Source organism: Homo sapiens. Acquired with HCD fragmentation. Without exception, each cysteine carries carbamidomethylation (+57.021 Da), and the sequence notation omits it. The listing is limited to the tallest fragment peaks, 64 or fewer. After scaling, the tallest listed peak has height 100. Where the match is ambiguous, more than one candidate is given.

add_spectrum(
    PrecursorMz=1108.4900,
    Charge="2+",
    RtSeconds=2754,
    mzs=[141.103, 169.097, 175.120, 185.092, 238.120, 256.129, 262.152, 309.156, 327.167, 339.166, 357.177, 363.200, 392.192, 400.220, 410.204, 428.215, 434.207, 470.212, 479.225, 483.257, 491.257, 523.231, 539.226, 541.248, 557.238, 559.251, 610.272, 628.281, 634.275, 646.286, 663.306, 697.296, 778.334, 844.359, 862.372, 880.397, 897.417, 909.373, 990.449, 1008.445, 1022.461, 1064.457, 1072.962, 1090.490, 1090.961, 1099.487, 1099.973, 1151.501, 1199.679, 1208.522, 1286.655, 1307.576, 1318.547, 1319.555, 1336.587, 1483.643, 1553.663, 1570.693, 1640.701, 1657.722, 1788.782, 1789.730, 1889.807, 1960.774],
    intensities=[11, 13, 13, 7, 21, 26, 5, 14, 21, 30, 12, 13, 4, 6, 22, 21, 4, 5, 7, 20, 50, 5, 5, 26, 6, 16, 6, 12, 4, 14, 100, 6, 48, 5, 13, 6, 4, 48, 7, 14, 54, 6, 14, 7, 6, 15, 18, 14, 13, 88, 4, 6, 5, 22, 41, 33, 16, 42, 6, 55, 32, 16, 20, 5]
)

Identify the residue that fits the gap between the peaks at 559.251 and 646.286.
A difference of 87.035 is observed; it matches serine (S), residue mass 87.032.

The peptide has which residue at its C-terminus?
Arginine, i.e. R.

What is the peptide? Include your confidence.
  APSATMSSFQGELMDGDQTSR [0.99]

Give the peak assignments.
141.103 (a2), 169.097 (b2), 175.120 (y1), 185.092 (internal PS), 238.120 (b3-18), 256.129 (b3), 262.152 (y2), 309.156 (b4-18), 327.167 (b4), 357.177 (internal PSAT), 363.200 (y3), 400.220 (a5), 410.204 (b5-18), 428.215 (b5), 491.257 (y4), 541.248 (b6-18), 559.251 (b6), 628.281 (b7-18), 646.286 (b7), 663.306 (y6), 778.334 (y7), 862.372 (b9-18), 880.397 (b9), 909.373 (y8), 990.449 (b10-18), 1008.445 (b10), 1022.461 (y9), 1064.457 (y20-17^2+), 1072.962 (y20^2+), 1099.487 (precursor-18^2+), 1099.973 (precursor-17^2+), 1151.501 (y10), 1208.522 (y11), 1319.555 (y12-17), 1336.587 (y12), 1483.643 (y13), 1553.663 (b15), 1570.693 (y14), 1640.701 (y15-17), 1657.722 (y15), 1889.807 (y17)

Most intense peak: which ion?
At m/z 663.306 the ion is y6, which denotes the last 6 residues (GDQTSR), charge 1+.

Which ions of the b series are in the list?
b2, b3, b4, b5, b6, b7, b9, b10 and b15.

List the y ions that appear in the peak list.
y1, y2, y3, y4, y6, y7, y8, y9, y10, y11, y12, y13, y14, y15, y17 and y20.